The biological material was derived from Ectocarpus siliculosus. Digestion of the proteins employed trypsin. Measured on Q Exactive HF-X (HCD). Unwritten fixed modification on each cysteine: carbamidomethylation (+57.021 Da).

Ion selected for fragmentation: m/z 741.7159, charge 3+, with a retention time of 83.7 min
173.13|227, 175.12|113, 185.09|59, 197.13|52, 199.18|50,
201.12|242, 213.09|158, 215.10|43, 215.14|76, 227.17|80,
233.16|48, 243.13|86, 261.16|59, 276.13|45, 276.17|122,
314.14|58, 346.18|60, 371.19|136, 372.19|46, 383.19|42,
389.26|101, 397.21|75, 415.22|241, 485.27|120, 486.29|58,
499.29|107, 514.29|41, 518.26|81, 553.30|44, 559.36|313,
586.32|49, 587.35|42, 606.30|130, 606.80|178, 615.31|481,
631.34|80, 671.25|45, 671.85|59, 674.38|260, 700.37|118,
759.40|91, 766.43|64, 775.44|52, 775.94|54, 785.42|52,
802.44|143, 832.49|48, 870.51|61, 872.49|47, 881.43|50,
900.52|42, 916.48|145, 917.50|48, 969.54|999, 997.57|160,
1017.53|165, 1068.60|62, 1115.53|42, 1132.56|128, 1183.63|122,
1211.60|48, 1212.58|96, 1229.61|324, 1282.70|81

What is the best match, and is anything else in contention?
LEQFLYSLPDTNQDGLITR (firm)

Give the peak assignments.
173.13 -> SL-CO internal | 175.12 -> y1 | 185.09 -> PD-CO internal | 199.18 -> LI-CO internal | 201.12 -> SL internal | 213.09 -> PD internal | 215.14 -> a2 | 227.17 -> LI internal | 233.16 -> FL-CO internal | 243.13 -> b2 | 261.16 -> FL internal | 276.13 -> QF internal | 276.17 -> y2 | 314.14 -> PDT internal | 371.19 -> b3 | 518.26 -> b4 | 559.36 -> y5 | 606.30 -> y11-H2O²⁺ | 606.80 -> y11-NH3²⁺ | 615.31 -> y11²⁺ | 631.34 -> b5 | 671.85 -> y12²⁺ | 674.38 -> y6 | 785.42 -> y7-NH3 | 802.44 -> y7 | 881.43 -> b7 | 916.48 -> y8 | 1017.53 -> y9 | 1115.53 -> y10-NH3 | 1132.56 -> y10 | 1211.60 -> y11-H2O | 1212.58 -> y11-NH3 | 1229.61 -> y11